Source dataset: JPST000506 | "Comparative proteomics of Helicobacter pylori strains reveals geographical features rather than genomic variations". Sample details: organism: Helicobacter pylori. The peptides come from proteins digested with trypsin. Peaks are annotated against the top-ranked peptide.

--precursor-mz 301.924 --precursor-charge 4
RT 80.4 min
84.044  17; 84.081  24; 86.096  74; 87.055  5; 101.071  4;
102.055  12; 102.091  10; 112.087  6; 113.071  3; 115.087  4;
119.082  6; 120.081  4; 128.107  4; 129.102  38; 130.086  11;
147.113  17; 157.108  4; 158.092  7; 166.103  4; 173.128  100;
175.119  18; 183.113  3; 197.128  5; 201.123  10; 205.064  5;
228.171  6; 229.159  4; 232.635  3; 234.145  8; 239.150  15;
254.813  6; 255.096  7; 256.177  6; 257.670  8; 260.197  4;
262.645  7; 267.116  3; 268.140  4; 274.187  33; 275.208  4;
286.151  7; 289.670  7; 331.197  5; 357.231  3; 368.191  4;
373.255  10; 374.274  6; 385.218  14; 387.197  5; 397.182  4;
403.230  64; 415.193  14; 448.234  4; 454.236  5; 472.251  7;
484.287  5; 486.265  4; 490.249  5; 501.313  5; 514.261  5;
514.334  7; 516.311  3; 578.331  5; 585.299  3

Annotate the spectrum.
84.044 = imm(E-18); 84.081 = imm(K-17); 86.096 = imm(L/I); 102.055 = imm(E); 112.087 = imm(R-17); 120.081 = b2-17^2; 129.102 = y1-18; 130.086 = y1-17; 147.113 = y1; 239.150 = b2-17; 256.177 = b2; 257.670 = y5-64^2; 275.208 = y2; 289.670 = y5^2; 368.191 = b3-17; 374.274 = y3; 385.218 = b3; 397.182 = internal-REE-18; 415.193 = internal-REE; 486.265 = a4; 514.261 = b4; 514.334 = y5-64; 578.331 = y5

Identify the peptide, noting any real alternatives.
VREELGM(+15.99)VKK
Estimated confidence: 99%

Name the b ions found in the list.
b2, b3 and b4.

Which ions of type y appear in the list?
y1, y2, y3 and y5.

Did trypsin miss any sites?
2, C-terminal to R2 and K9.